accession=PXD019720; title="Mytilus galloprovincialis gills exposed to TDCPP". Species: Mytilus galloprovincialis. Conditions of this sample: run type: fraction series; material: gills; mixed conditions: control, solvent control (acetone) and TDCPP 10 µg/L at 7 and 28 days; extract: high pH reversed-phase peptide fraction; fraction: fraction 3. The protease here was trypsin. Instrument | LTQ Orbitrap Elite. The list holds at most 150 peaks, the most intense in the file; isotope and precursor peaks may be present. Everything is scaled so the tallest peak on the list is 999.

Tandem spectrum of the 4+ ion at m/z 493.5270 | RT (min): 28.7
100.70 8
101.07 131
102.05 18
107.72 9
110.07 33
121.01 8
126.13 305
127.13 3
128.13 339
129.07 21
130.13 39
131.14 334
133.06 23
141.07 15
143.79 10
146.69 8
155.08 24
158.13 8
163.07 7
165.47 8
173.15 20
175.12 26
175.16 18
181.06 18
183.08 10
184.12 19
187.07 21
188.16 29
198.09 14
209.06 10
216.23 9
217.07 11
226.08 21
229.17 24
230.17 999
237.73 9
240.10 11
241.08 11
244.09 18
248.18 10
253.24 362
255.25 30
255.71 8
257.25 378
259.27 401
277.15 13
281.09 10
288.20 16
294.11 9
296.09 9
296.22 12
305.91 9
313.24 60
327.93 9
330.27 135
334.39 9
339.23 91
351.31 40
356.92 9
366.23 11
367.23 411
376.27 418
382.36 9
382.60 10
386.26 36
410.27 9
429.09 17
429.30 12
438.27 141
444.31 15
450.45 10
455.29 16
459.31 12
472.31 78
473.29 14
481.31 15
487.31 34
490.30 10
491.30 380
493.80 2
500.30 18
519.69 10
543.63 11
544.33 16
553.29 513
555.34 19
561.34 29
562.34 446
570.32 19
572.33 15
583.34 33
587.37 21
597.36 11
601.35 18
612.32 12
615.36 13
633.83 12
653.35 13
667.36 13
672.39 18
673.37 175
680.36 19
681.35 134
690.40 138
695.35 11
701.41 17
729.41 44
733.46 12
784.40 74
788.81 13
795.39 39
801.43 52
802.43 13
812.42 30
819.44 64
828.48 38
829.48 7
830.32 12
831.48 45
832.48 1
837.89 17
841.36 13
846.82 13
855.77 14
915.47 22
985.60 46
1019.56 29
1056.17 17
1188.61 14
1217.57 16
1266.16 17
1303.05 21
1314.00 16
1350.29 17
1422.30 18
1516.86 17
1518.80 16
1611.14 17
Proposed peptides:
* (+229.16)-HADQNK(+229.16)EQADK(+229.16) (0.99)
Chemical formula: C75[13C]12H142N21[15N]3O27; Calculated mass: 1970.0790 Da; Error: -0.0 ppm; Share of listed intensity explained: 66%; Observed mass: 1970.079 Da
Annotation: 230.17 cleaved tag; 553.29 b3; 562.34 y3; 376.27 y1; 367.23 b1; 491.30 y2; 128.13 reporter ion; 131.14 reporter ion; 126.13 reporter ion; 673.37 y4-NH3; 438.27 b2; 690.40 y4; 681.35 b4; 101.07 immonium Q; 339.23 a1; 472.31 internal-NK(+229.16); 819.44 y5; 801.43 y5-H2O; 729.41 internal-QNK(+229.16)E; 795.39 b5; 130.13 reporter ion; 487.31 internal-K(+229.16)E; 583.34 internal-NK(+229.16)E-H2O; 110.07 immonium H; 187.07 internal-AD; 184.12 b1++; 601.35 internal-NK(+229.16)E; 672.39 y4-H2O; 244.09 internal-DQ; 102.05 immonium E; 544.33 y3-H2O; 444.31 internal-NK(+229.16)-CO; 473.29 y2-H2O; 615.36 internal-K(+229.16)EQ; 802.43 y5-H2O 13C; 277.15 b3++; 653.35 a4; 459.31 internal-K(+229.16)E-CO; 597.36 internal-K(+229.16)EQ-H2O; 410.27 a2; 127.13 reporter ion